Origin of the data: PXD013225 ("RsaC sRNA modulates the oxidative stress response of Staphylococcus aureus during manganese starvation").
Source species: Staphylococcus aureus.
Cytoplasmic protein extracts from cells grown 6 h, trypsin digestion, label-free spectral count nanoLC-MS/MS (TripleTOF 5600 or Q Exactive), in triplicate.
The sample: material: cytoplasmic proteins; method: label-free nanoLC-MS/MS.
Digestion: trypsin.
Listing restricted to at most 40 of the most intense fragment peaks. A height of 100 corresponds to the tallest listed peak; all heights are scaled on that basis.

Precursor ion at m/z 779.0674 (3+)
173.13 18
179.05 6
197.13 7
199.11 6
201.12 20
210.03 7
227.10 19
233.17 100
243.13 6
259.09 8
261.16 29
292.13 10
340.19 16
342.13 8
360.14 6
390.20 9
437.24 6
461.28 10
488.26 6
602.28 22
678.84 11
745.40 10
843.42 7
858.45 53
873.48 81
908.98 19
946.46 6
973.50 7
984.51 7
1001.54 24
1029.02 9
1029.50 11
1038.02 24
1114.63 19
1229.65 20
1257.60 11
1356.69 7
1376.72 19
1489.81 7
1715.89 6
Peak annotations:
y4	461.28
y8	873.48
y8^2+	437.24
y9 +Q	1001.54
y10 +I	1114.63
y11 +D	1229.65
y12 +F	1376.72
y13 +L	1489.81
y15 +PE	1715.89
y15^2+	858.45
y16^2+ +T	908.98
y17^2+ +E	973.50
y18^2+ +E	1038.02
b2 +FI	261.16
b3 +E	390.20
y9-NH3	984.51
y18-H2O^2+	1029.02
y18-NH3^2+	1029.50
b5-H2O	602.28
a2	233.17
internal SL-CO	173.13
internal TP	199.11
internal SL	201.12
internal PE	227.10
internal IE	243.13
internal EE	259.09
internal PEL	340.19
internal EET-H2O	342.13
internal EET	360.14
Top hit: FIEETPELFDIQPSLDRGTK - 99%
Elemental formula: C105H163N25O35; Calculated mass: 2334.1743 Da; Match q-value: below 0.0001; Source protein: Pyruvate carboxylase (pycA, A0A0H3JRU9); Organism: Staphylococcus aureus; Neutral mass: 2334.180 Da; Order not fixed by the main ion series: F1-I2, P6-E7, P13-D16, R17-K20